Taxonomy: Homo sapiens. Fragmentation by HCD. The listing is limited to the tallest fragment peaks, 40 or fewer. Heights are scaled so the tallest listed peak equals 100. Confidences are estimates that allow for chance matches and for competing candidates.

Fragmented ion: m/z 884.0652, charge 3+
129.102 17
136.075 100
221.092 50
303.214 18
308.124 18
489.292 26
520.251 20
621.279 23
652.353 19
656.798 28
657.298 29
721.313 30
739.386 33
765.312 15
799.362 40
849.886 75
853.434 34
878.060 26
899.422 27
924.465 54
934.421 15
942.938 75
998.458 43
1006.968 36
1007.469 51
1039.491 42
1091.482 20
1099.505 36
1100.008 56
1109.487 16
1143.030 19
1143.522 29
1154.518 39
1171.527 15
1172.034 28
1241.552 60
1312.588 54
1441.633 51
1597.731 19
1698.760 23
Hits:
1. YGSGSGQQSVTGVTSVDDSNSYWRI (highly likely, 90%)
Theoretical neutral mass: 2649.1943 Da; Mass error: -7.7 ppm; Explained intensity: 33%; Source protein: Stromal cell-derived factor 2 (SDF2, Q99470); Organism: Homo sapiens; Residues the ladder does not order: Y1-G2, G6-Q7, S9-G12, V13-I25
What each peak is:
129.102 17 ?
136.075 100 imm Y
221.092 50 b2
303.214 18 ?
308.124 18 b3
489.292 26 ?
520.251 20 ?
621.279 23 ?
652.353 19 ?
656.798 28 ?
657.298 29 ?
721.313 30 ?
739.386 33 ?
765.312 15 b8
799.362 40 ?
849.886 75 ?
853.434 34 ?
878.060 26 p-H2O^3
899.422 27 ?
924.465 54 ?
934.421 15 y17-H2O^2
942.938 75 ?
998.458 43 y18-H2O^2
1006.968 36 ?
1007.469 51 y18^2
1039.491 42 ?
1091.482 20 b12-H2O
1099.505 36 ?
1100.008 56 y20^2
1109.487 16 b12
1143.030 19 ?
1143.522 29 y21^2
1154.518 39 ?
1171.527 15 ?
1172.034 28 y22^2
1241.552 60 ?
1312.588 54 ?
1441.633 51 ?
1597.731 19 ?
1698.760 23 ?